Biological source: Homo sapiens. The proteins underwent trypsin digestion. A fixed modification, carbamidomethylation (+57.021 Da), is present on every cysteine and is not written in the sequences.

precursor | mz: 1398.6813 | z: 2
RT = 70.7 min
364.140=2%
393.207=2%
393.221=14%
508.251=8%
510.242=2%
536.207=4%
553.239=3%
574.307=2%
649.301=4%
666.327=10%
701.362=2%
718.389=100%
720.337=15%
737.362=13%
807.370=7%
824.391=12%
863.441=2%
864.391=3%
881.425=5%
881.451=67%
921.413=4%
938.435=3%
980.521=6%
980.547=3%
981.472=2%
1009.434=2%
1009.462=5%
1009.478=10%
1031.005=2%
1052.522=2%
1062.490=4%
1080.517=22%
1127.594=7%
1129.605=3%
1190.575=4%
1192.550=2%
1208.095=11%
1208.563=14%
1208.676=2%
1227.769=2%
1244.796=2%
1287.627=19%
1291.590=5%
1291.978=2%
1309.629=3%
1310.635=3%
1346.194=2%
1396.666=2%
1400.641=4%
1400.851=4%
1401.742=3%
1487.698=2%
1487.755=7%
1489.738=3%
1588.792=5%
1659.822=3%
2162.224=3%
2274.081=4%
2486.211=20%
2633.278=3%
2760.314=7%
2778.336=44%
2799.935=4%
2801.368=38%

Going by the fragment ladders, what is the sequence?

At charge 2+, a precursor m/z of 1398.6813 gives a neutral mass of 2795.348 Da.

y ions read from the C-terminal end; the starting point is water plus a proton (19.018):
y? 393.221: +374.203 = a gap, not read here
y? 508.251: +115.030 = D
y? 718.389: +210.138 = a gap consistent with L/I + P
y? 881.451: +163.062 = Y
y? 980.521: +99.070 = V
y? 1127.594: +147.073 = F
y? 1287.627: +160.033 = C(+57.02)
y? 1487.755: +200.128 = a gap consistent with L/I + S, or T + V
y? 1588.792: +101.037 = T
y? 1659.822: +71.030 = A
y? 2486.211: +826.389 = a gap, not read here
y? 2633.278: +147.067 = F
Delta mass, final y ion to intact peptide (MH+): 163.08 = Y

b series, reading in from the N-terminus, initial value a proton (1.007):
b? 553.239: +552.232 = a gap, not read here
b? 666.327: +113.088 = L/I
b? 737.362: +71.035 = A
b? 824.391: +87.029 = S
b? 881.425: +57.034 = G
b? 938.435: +57.010 = G
b? 1009.478: +71.043 = A
b? 1080.517: +71.039 = A
b? 1208.563: +128.046 = a gap consistent with Q, or A + G
b? 1309.629: +101.066 = T
b? 1396.666: +87.037 = S

Given the precursor mass, the b ion at 553.239 and the y ion at 2486.211 break bonds that are 242.09 apart: a gap consistent with N + Q
Given the precursor mass, the b ion at 1080.517 and the y ion at 1659.822 break bonds that are 57.02 apart: G
Given the precursor mass, the b ion at 1396.666 and the y ion at 1287.627 break bonds that are 113.07 apart: L/I

What the steps support is YF[242.09 Da]LASGGAAGATSLCFVY[210.138 Da]D[374.203 Da]; they leave the rest open. Any L could be I.

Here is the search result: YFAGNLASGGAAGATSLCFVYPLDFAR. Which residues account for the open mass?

242.09 Da is AGN, whose residues add up to 242.102.
210.138 Da is PL, whose residues add up to 210.137.
374.203 Da is FAR, whose residues add up to 374.207.
Whole peptide: calculated 2795.338 Da, measured 2795.348.

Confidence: 0.99
Annotated peaks: y3 (393.22), y4 (508.25), b5-NH3 (536.21), b5 (553.24), b6-NH3 (649.30), b6 (666.33), y6-NH3 (701.36), y6 (718.39), b7-NH3 (720.34), b7 (737.36), b8-NH3 (807.37), b8 (824.39), y7-H2O (863.44), b9-NH3 (864.39), b9 (881.43), y7 (881.45), b10-NH3 (921.41), b10 (938.44), y8 (980.52), b11 (1009.48), a12 (1052.52), b12-H2O (1062.49), b12 (1080.52), y9 (1127.59), b14-H2O (1190.58), y24²⁺ (1208.10), b14 (1208.56), y10 (1287.63), b15-H2O (1291.59), b15 (1309.63), b15+i (1310.64), b16 (1396.67), y12 (1487.76), y13 (1588.79), y14 (1659.82), y25 (2486.21), y26 (2633.28)